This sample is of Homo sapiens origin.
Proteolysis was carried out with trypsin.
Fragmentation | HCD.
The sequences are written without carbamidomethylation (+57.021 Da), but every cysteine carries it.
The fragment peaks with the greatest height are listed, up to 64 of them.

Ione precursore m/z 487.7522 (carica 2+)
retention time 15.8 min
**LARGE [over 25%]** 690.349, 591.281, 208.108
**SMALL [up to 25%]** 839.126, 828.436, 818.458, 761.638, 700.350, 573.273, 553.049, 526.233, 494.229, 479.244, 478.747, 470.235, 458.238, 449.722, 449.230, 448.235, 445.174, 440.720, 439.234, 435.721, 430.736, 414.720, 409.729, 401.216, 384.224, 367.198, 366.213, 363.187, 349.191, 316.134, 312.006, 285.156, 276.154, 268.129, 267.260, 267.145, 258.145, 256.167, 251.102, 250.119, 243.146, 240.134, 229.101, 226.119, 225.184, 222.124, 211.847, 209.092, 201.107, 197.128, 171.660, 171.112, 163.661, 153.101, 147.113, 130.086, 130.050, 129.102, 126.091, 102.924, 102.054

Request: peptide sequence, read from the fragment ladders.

Precursor: m/z 487.7522; charge: 2+; neutral mass: 973.490 Da.

Reading the y ions from the C-terminus, with water plus a proton (19.018) as the start:
y1 147.113: +128.095 = K
y2 276.154: +129.041 = E
y3 363.187: +87.033 = S
y4 494.229: +131.042 = M
y5 591.281: +97.052 = P
y6 690.349: +99.068 = V
From: last y ion; to: whole peptide (MH+); difference: 284.15 = a gap, perhaps Q + R

The b-ion series, read from the N-terminus, with a start of 1.007 (one proton):
b2 285.156: +284.149 = a gap, perhaps Q + R
b3 384.224: +99.068 = V

Reading, N- to C-terminus: <284.149>VPMSEK (unresolved stretches are given as masses).

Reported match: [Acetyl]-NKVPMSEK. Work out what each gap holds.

284.149: [Acetyl]-NK, 284.148 by calculation
The whole peptide comes to 973.490 Da, against 973.490 measured.

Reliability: very high
Identified fragments: {"y1": 147.113, "y2": 276.154, "y3": 363.187, "y4": 494.229, "y5": 591.281, "y6": 690.349, "y7 2+": 409.729, "b2": 285.156, "b3": 384.224, "y1-H2O": 129.102, "y1-NH3": 130.086, "y2-H2O": 258.145, "y5-H2O": 573.273, "y7-NH3 2+": 401.216, "b2-H2O": 267.145, "b2-NH3": 268.129, "b3-H2O": 366.213, "b3-NH3": 367.198, "precursor-H2O 2+": 478.747, "precursor-NH3 2+": 479.244, "internal VP": 197.128, "internal PM-CO": 201.107, "internal PM": 229.101, "internal PMS": 316.134, "internal PMSE": 445.174, "immonium E": 102.054}